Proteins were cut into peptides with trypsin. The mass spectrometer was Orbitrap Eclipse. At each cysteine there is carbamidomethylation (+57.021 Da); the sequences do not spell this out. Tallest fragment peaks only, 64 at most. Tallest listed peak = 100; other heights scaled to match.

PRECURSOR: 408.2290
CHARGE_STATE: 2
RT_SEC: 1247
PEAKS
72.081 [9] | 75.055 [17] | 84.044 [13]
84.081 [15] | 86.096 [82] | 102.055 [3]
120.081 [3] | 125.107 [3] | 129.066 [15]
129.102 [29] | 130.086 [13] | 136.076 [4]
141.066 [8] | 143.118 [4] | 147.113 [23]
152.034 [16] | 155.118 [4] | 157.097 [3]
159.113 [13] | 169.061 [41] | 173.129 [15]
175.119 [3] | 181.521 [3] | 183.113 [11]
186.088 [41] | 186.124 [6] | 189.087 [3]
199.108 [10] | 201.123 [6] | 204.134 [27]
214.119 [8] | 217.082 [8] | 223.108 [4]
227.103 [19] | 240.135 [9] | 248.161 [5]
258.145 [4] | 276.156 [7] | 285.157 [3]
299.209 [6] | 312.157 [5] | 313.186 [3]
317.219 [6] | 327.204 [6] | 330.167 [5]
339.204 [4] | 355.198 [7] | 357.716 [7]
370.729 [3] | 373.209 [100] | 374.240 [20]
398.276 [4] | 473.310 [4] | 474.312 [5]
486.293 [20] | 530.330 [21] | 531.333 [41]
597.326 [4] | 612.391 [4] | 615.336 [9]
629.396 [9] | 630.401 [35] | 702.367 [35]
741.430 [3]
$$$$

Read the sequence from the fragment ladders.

At charge 2+, a precursor m/z of 408.2290 gives a neutral mass of 814.443 Da.

For the y series, read from the C-terminus and start from water plus a proton (19.018):
y1 147.113: +128.095 = K
y2 276.156: +129.043 = E
y3 373.209: +97.053 = P
y4 486.293: +113.084 = L/I
y5 615.336: +129.043 = E
y6 702.367: +87.031 = S
Last y -> MH+ (whole peptide): 113.08 = L/I

Take a proton (1.007) as the start and read the b series from the N-terminus:
b2 201.123: +200.116 = a gap, perhaps L/I + S, or T + V
b3 330.167: +129.044 = E

This spectrum was matched to LSELPEK, which has a computed mass of 814.444 Da. The ladders do not distinguish L from I.

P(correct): 99%
What each peak is: 373.209 y3, 86.096 immonium L/I, 702.367 y6, 129.102 y1-H2O, 147.113 y1, 486.293 y4, 84.081 immonium K-NH3, 173.129 a2, 84.044 immonium E-H2O, 130.086 y1-NH3, 183.113 b2-H2O, 615.336 y5, 355.198 y3-H2O, 276.156 y2, 201.123 b2, 330.167 b3, 312.157 b3-H2O, 258.145 y2-H2O, 597.326 y5-H2O, 102.055 immonium E
Probable second peptide in the scan: GQVGVGLGK [z=2] - 186.088 b2, 204.134 y2, 285.157 b3, 317.219 y3, 374.240 y4, 473.310 y5, 530.330 y6, 629.396 y7